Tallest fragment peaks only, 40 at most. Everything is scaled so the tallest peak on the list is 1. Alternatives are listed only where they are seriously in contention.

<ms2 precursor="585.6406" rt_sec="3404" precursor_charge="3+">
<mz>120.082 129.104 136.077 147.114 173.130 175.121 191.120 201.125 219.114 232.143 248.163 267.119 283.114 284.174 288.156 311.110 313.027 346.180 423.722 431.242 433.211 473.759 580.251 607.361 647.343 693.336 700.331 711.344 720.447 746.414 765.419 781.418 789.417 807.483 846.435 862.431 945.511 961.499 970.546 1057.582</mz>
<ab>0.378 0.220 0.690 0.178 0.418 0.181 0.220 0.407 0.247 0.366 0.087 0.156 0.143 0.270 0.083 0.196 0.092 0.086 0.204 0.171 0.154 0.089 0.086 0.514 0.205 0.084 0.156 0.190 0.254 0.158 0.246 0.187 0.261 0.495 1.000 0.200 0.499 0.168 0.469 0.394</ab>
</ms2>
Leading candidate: M[+15.9949]YSSILVVGGGLMFHK (99%)
Mods: oxidation on M1
Theoretical neutral mass: 1753.8895 Da
Precursor mass error: +5.9 ppm
Backbone bonds with an ion: 8 of 15
From protein: Actin-related protein 8 (ACTR8, Q9H981)
Protein positions: 531-546
Protein's organism: Homo sapiens
Precursor neutral mass: 1753.900 Da
Annotation:
y8: 846.435
imm. Y: 136.077
y9: 945.511
internal-SI-CO: 173.130
internal-SI: 201.125
imm. F: 120.082
y2: 284.174
y7: 789.417
y1-H2O: 129.104
b6-CH4SO: 647.343
y8++: 423.722
b2: 311.110
b6: 711.344
y1: 147.114
y3: 431.242
b7-CH4SO: 746.414
a2: 283.114
b5-H2O: 580.251
b6-H2O: 693.336
internal-SSI: 288.156

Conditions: Sample source (organism): Homo sapiens. Proteins were cut into peptides with trypsin. Fragmentation = HCD.